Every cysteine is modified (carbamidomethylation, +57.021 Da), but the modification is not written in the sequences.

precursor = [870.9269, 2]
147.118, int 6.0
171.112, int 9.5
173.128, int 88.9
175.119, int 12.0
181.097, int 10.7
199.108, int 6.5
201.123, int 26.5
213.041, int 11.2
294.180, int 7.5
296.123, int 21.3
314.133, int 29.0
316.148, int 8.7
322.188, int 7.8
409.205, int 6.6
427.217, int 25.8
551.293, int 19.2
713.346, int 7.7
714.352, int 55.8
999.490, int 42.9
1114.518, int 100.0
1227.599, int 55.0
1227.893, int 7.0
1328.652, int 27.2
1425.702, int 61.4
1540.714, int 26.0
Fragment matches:
y1 175.119
y2 322.188
y4 551.293
y5 714.352
y8 999.490
y9 1114.518
y10 1227.599
y11 1328.652
y12 1425.702
y12^2 713.346
y13 1540.714
b2 201.123
b3 316.148
y7-NH3^2 427.217
a2 173.128
int(PT-CO) 171.112
int(PT-H2O) 181.097
int(PT) 199.108
int(DPT-H2O) 296.123
int(DPT) 314.133
Plausible peptides:
#1 TVDPTLDEGVYTQFR: more likely than not
#2 SIDPTLDEGVYTQFR: less likely
Measured neutral mass: 1739.839 Da

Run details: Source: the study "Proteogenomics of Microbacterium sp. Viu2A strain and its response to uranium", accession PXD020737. The sample originates from Microbacterium sp. Experimental condition: strain: Viu2A. For digestion, trypsin was used. The peptides were measured on Q Exactive HF.